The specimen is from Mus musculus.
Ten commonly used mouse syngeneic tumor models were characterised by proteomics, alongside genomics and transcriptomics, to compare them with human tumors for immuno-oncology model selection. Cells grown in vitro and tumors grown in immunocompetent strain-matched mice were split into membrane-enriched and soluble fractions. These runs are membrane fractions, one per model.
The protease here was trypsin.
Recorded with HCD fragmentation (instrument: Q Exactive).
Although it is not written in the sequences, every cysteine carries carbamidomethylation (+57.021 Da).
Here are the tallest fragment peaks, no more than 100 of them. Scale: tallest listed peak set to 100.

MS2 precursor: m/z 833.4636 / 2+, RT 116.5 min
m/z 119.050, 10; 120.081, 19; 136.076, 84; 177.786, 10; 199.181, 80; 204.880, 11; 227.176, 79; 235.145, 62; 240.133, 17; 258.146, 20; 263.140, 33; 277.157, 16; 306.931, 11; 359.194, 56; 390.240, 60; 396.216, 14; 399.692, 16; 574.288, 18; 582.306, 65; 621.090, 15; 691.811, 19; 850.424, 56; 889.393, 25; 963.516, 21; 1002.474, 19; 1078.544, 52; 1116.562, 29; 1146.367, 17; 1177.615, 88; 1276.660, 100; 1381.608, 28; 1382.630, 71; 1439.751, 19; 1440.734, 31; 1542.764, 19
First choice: ILYVVDLYLNTPDK [99%]
Molecular formula: C79H124N16O23; Mass error: +6.1 ppm; Cleavages seen: 8 of 13; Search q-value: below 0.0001; Protein: Ankyrin repeat and LEM domain-containing protein 2 (Ankle2, Q6P1H6); Location: 404-417; Stretches of unproven order: Y8-L9, N10-T11, P12-K14
Peak assignments: {"359.194": "y3", "574.288": "y5", "850.424": "y7", "963.516": "y8", "1078.544": "y9", "1177.615": "y10", "1439.751": "y12", "227.176": "b2", "390.240": "b3", "199.181": "a2", "235.145": "YV-CO internal", "263.140": "YV internal", "277.157": "LY internal", "136.076": "Imm-Y"}